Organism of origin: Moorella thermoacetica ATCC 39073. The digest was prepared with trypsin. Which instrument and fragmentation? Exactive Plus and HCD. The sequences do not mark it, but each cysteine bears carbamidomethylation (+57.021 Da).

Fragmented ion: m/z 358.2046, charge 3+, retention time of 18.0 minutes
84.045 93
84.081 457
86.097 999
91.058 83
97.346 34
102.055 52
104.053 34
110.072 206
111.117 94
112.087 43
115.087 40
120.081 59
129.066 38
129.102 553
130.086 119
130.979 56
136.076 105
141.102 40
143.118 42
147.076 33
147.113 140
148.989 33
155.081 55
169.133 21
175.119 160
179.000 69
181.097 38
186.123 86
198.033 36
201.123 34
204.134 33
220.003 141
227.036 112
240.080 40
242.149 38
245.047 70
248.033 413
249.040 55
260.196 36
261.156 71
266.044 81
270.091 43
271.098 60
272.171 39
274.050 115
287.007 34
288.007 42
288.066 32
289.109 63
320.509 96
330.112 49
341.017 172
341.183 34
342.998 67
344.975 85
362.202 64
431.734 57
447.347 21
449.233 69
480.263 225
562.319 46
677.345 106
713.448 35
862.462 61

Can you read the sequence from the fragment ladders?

Taking the precursor at m/z 358.2046 with its charge of 3+, we get a neutral mass of 1071.592 Da.

y series, reading in from the C-terminus, initial value water plus a proton (19.018):
y1 147.113: +128.095 = K
y2 204.134: +57.021 = G
y3 261.156: +57.022 = G
y4 362.202: +101.046 = T
y5 449.233: +87.031 = S
y6 562.319: +113.086 = L/I
y7 677.345: +115.026 = D
y9 862.462: +185.117 = a gap that may be G + K (this step gives no order)
Mass difference, last y ion to MH+: 210.14 = a gap that may be L/I + P (this step gives no order)

Partial sequence: [210.14 Da][185.117 Da]DLSTGGK. L = Leu or Ile.

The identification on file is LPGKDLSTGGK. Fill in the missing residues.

210.14 Da is LP, whose residues add up to 210.137.
185.117 Da is GK, whose residues add up to 185.116.
Total: 1071.592 Da calculated, 1071.592 Da from the precursor.

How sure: almost certain
Ion assignments: 84.081 (immonium K-NH3); 86.097 (immonium L/I); 129.102 (y1-H2O); 130.086 (y1-NH3); 147.113 (y1); 186.123 (y2-H2O); 204.134 (y2); 261.156 (y3); 320.509 (y10 3+); 362.202 (y4); 431.734 (y9 2+); 449.233 (y5); 480.263 (y10 2+); 562.319 (y6); 677.345 (y7); 862.462 (y9)